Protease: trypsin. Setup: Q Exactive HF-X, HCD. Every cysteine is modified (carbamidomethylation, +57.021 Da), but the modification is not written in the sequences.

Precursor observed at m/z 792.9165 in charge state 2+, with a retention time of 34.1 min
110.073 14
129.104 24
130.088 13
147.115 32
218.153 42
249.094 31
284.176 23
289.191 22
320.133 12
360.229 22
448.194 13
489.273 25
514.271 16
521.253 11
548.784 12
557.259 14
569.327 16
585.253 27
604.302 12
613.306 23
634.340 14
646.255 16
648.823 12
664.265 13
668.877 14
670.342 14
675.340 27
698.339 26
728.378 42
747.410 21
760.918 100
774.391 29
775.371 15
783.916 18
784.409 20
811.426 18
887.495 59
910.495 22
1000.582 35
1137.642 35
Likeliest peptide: M[+15.9949]TAQHILVADEAAAK (prob. 99%)
Modified residues: oxidation on M1; Molecular formula: C67H113N19O23S; Theoretical neutral mass: 1583.7977 Da; Precursor neutral mass: 1583.818 Da; Residues whose order the peaks leave open: M1-T2
Ion assignments: 110.073 -> imm. H, 129.104 -> y1-H2O, 130.088 -> y1-NH3, 147.115 -> y1, 218.153 -> y2, 249.094 -> b2, 289.191 -> y3, 320.133 -> b3, 360.229 -> y4, 448.194 -> b4, 489.273 -> y5, 521.253 -> b5-CH4SO, 548.784 -> b10++, 557.259 -> a5, 569.327 -> y11++, 585.253 -> b5, 604.302 -> y6, 613.306 -> b11++, 634.340 -> b6-CH4SO, 648.823 -> b12++, 668.877 -> y13++, 670.342 -> a6, 675.340 -> y7, 698.339 -> b6, 760.918 -> precursor-CH4SO++, 783.916 -> precursor-H2O++, 784.409 -> precursor-NH3++, 811.426 -> b7, 887.495 -> y9, 910.495 -> b8, 1000.582 -> y10, 1137.642 -> y11